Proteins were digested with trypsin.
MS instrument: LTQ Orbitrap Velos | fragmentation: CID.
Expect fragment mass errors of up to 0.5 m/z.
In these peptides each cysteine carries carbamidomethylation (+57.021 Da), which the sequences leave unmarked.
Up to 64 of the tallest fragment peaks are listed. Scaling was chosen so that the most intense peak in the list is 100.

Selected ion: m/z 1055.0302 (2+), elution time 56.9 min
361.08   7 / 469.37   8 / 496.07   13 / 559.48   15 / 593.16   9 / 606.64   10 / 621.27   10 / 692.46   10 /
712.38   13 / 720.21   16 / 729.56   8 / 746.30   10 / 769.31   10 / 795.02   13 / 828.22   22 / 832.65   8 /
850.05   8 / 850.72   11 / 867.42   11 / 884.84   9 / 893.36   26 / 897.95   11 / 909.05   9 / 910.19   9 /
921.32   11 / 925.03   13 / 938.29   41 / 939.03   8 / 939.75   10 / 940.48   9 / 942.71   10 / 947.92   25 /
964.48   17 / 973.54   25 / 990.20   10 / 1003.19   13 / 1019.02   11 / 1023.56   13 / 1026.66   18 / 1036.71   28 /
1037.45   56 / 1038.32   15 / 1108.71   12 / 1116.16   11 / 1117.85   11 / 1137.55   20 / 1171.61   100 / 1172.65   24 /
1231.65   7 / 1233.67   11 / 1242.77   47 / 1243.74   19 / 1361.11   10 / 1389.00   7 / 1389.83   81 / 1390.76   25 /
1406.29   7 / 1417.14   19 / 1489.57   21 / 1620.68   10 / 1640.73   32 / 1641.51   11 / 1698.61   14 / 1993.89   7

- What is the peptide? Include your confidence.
  CYSPLVFAPTPFPYPGPAK - almost certain

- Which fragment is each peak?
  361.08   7 [?] / 469.37   8 [y5] / 496.07   13 [?] / 559.48   15 [?] / 593.16   9 [a5] / 606.64   10 [?] / 621.27   10 [b5] / 692.46   10 [a6] /
712.38   13 [y7-17] / 720.21   16 [b6] / 729.56   8 [y7] / 746.30   10 [?] / 769.31   10 [?] / 795.02   13 [?] / 828.22   22 [?] / 832.65   8 [?] /
850.05   8 [y16^2] / 850.72   11 [?] / 867.42   11 [b7] / 884.84   9 [?] / 893.36   26 [y17^2] / 897.95   11 [?] / 909.05   9 [?] / 910.19   9 [?] /
921.32   11 [?] / 925.03   13 [?] / 938.29   41 [b8] / 939.03   8 [?] / 939.75   10 [?] / 940.48   9 [?] / 942.71   10 [?] / 947.92   25 [?] /
964.48   17 [?] / 973.54   25 [y9] / 990.20   10 [?] / 1003.19   13 [?] / 1019.02   11 [?] / 1023.56   13 [?] / 1026.66   18 [?] / 1036.71   28 [?] /
1037.45   56 [?] / 1038.32   15 [?] / 1108.71   12 [?] / 1116.16   11 [?] / 1117.85   11 [?] / 1137.55   20 [?] / 1171.61   100 [y11] / 1172.65   24 [y11 13C] /
1231.65   7 [?] / 1233.67   11 [b11] / 1242.77   47 [y12] / 1243.74   19 [y12 13C] / 1361.11   10 [?] / 1389.00   7 [?] / 1389.83   81 [y13] / 1390.76   25 [y13 13C] /
1406.29   7 [?] / 1417.14   19 [?] / 1489.57   21 [?] / 1620.68   10 [?] / 1640.73   32 [b14] / 1641.51   11 [?] / 1698.61   14 [?] / 1993.89   7 [?]

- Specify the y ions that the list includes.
  y5, y7, y9, y11, y12, y13, y16 and y17.

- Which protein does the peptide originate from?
  ubiquitinyl hydrolase 1 (BN1708_008936, A0A0G4N991), residues 295 to 313 (other genes whose proteins hold it: 2).

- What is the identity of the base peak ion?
  What appears at m/z 1171.61 is y11, namely the last 11 residues (PTPFPYPGPAK), charge 1+.

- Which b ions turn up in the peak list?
  b5, b6, b7, b8, b11 and b14.